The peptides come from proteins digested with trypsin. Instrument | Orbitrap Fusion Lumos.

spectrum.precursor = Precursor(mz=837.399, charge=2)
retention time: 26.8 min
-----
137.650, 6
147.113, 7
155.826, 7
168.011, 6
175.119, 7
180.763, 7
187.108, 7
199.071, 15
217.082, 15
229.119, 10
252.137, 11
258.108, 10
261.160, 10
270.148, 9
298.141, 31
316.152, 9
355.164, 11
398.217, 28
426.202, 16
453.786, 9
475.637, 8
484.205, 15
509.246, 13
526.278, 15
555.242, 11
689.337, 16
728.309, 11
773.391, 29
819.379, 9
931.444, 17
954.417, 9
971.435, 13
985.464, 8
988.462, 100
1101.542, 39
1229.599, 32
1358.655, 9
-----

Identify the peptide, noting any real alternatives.
ESVEGAIGGNAYQHNK
Match confidence: confident, 99%
Other contenders: none

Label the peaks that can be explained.
147.113: y1
187.108: SV internal
199.071: b2-H2O
217.082: b2
229.119: VE internal
258.108: EGA internal
261.160: y2
298.141: b3-H2O
316.152: b3
398.217: y3
484.205: b5-H2O
509.246: y4-NH3
526.278: y4
555.242: b6-H2O
689.337: y5
931.444: y8
971.435: y9-NH3
985.464: b11
988.462: y9
1101.542: y10
1229.599: y12
1358.655: y13

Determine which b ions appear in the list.
b2, b3 and b11.

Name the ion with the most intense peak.
The ion y9 accounts for m/z 988.462: the last 9 residues (GGNAYQHNK), charge 1+.

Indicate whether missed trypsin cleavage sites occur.
None.